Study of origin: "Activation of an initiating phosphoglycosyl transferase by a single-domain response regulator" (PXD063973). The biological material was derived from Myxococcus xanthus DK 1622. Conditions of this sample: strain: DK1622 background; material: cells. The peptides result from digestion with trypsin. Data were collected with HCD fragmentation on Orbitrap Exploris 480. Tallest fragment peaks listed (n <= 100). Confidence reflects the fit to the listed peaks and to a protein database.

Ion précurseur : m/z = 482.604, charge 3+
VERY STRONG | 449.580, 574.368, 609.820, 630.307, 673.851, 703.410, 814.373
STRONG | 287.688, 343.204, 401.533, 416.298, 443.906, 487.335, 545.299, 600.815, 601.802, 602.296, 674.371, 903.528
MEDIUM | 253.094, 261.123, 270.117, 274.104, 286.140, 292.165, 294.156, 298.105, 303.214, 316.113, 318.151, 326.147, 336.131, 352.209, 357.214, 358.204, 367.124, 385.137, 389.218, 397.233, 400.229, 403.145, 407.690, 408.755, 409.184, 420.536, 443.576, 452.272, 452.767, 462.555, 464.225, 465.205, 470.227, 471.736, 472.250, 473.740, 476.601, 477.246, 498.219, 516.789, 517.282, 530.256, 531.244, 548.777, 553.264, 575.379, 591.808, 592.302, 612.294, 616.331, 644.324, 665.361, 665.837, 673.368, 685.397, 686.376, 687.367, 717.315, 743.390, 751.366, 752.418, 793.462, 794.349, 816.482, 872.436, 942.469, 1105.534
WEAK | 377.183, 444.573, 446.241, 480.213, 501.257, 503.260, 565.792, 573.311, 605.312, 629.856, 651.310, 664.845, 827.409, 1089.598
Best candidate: VKEGESIESALKR - 0.99
Formula: C61H108N18O22; Calculated mass: 1444.7886 Da; Explained intensity: 50%; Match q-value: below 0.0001; Species: Myxococcus xanthus; Residues the ladder does not order: K12-R13
Explained peaks:
274.104 internal GES
287.688 y5^2+
298.105 internal EGE-H2O
303.214 y2
316.113 internal EGE
343.204 y6-H2O^2+
352.209 y6^2+
357.214 b3
403.145 internal EGES
408.755 y7^2+
416.298 y3
449.580 y12^3+
476.601 parent-H2O^3+
487.335 y4
516.789 y9^2+
545.299 y10^2+
574.368 y5
600.815 y11-H2O^2+
609.820 y11^2+
612.294 b6-H2O
630.307 b6
665.361 y12-NH3^2+
685.397 y6-H2O
703.410 y6
743.390 b7
872.436 b8
903.528 y8
1089.598 y10
Likely co-fragmented peptide: TSGPYKPDTYRY, charge 3, m/z 483.23; its peaks: y4 602.296, y6 814.373, y7 942.469, y8 1105.534